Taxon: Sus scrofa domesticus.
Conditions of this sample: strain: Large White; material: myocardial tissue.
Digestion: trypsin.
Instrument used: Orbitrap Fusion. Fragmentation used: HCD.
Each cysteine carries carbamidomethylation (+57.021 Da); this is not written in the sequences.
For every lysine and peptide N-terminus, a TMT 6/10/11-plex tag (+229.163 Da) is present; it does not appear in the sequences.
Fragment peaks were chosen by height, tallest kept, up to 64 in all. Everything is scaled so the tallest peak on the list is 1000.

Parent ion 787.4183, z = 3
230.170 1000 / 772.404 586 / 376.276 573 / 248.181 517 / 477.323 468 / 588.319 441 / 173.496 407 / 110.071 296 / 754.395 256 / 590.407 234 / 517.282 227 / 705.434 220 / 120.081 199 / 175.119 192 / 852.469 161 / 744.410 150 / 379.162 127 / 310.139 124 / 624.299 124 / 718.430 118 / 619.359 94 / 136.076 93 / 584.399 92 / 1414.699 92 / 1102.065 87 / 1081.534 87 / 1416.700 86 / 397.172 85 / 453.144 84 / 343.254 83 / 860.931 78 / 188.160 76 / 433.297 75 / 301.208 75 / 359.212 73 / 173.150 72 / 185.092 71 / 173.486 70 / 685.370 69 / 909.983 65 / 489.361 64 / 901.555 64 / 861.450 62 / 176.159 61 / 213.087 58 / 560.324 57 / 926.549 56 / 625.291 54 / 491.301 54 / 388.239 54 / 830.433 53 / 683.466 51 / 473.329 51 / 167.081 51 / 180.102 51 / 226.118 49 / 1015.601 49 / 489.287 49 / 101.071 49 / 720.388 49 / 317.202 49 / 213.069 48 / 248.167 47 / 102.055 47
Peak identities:
- 376.276: y1
- 477.323: y2
- 590.407: y3
- 705.434: y4
- 852.469: y5
- 301.208: b1
- 388.239: b2
- 517.282: b3
- 588.319: b4
- 685.370: b5
- 772.404: b6
- 1081.534: b9
- 901.555: y6-CH4SO
- 1015.601: y7-CH4SO
- 754.395: b6-H2O
- 489.287: a3
- 560.324: a4
- 744.410: a6
- 310.139: int. PPD
- 397.172: int. SPPD
- 624.299: int. PPDSLN
- 102.055: immonium E
- 230.170: intact tag
Call: ASEAPSPPDSLNIM(+15.99)DITK (very strong, 99%)
Theoretical neutral mass: 2359.2347 Da | Matched intensity: 56%